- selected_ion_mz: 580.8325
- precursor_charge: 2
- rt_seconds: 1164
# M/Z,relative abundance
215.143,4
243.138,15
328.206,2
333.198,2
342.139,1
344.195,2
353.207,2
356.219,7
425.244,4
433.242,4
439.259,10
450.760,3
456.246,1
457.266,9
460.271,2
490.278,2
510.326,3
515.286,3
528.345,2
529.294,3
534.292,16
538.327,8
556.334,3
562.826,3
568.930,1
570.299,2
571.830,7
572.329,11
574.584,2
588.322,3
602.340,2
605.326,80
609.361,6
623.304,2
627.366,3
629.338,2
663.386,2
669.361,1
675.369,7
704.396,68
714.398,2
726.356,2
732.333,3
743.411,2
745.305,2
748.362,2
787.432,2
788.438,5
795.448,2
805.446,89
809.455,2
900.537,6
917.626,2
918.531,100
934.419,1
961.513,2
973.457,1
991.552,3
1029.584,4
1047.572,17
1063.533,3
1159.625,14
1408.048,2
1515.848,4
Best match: LELTVATTQGK
Confidence: 0.99
Mods: none
Molecular formula: C50H89N13O18
Calculated monoisotopic mass: 1159.6449 Da
Precursor mass error: +4.8 ppm
Bond coverage: 7 of 10
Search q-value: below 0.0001
Order taken from the database: T8-K11
Assigned peaks:
m/z 215.143: a2
m/z 243.138: b2
m/z 356.219: b3
m/z 433.242: y4
m/z 439.259: b4-H2O
m/z 450.760: y9-H2O 2+
m/z 457.266: b4
m/z 515.286: y10-H2O 2+
m/z 528.345: a5
m/z 534.292: y5
m/z 538.327: b5-H2O
m/z 556.334: b5
m/z 571.830: precursor-H2O 2+
m/z 605.326: y6
m/z 609.361: b6-H2O
m/z 627.366: b6
m/z 704.396: y7
m/z 787.432: y8-H2O
m/z 805.446: y8
m/z 918.531: y9
m/z 1047.572: y10

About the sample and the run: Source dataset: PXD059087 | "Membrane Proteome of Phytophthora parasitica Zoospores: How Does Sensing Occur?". Organism: Phytophthora nicotianae. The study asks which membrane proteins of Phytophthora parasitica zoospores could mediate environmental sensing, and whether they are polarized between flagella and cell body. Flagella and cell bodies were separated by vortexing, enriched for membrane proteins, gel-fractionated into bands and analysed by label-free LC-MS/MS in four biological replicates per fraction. Sample conditions: material: zoospore flagella membrane fraction; time: zoospore stage; medium: V8 liquid medium, then 2% water agar for 7 days, zoospores released in water; extract: membrane-enriched (Mem-PER), SDS-PAGE gel band in-gel tryptic digest. Proteins were subjected to digestion with trypsin. Acquisition instrument: timsTOF Pro.